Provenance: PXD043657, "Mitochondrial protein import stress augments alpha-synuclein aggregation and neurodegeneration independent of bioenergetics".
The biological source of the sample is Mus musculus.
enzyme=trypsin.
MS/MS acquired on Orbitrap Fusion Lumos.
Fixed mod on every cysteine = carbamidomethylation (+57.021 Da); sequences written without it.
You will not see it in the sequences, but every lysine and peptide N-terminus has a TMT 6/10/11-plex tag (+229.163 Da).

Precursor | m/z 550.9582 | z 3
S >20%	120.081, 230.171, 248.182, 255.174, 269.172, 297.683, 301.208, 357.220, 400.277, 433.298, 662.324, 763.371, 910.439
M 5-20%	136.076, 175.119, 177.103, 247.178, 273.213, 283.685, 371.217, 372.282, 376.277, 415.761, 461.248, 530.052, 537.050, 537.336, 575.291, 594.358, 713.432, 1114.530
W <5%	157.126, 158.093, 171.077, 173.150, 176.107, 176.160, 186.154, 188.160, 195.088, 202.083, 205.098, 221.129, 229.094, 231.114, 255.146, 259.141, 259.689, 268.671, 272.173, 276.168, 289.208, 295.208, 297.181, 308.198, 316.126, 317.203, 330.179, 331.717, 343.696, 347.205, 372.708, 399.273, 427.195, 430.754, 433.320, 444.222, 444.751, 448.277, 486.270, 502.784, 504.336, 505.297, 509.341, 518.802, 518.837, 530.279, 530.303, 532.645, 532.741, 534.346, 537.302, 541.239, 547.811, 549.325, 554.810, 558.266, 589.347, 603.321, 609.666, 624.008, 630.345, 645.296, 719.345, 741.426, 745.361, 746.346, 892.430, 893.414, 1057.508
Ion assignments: 175.12: y_1 +R; 276.17: y_2 +T; 347.21: y_3 +A; 461.25: y_4 +N; 575.29: y_5 +N; 662.32: y_6 +S; 763.37: y_7 +T; 910.44: y_8 +F; 1057.51: y_9 +F; 1114.53: y_10 +G; 301.21: b_1 +A; 400.28: b_2 +V; 537.34: b_3 +H; 269.17: b_3^2; 594.36: b_4 +G; 297.68: b_4^2; 741.43: b_5 +F; 371.22: b_5^2; 444.75: b_6^2 +F; 158.09: y_1-NH3; 259.14: y_2-NH3; 330.18: y_3-NH3; 444.22: y_4-NH3; 558.27: y_5-NH3; 645.30: y_6-NH3; 745.36: y_7-H2O; 746.35: y_7-NH3; 892.43: y_8-H2O; 893.41: y_8-NH3; 486.27: b_7-H2O^2; 273.21: a_1; 372.28: a_2; 509.34: a_3; 713.43: a_5; 177.10: internal GF-CO; 195.09: internal HG; 202.08: internal SN; 205.10: internal GF; 229.09: internal NN; 316.13: internal SNN; 120.08: F immonium; 230.17: whole tag
ID: AVHGFFTSNNATR (prob. 0.99)
PTMs: only the fixed ones; Error: +3.1 ppm; Bond coverage: 12 of 12; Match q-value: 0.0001; Protein: 26S proteasome non-ATPase regulatory subunit 3 (Psmd3, P14685); Protein positions: 112-124; Measured neutral mass: 1649.853 Da; Order not shown by the fragments: none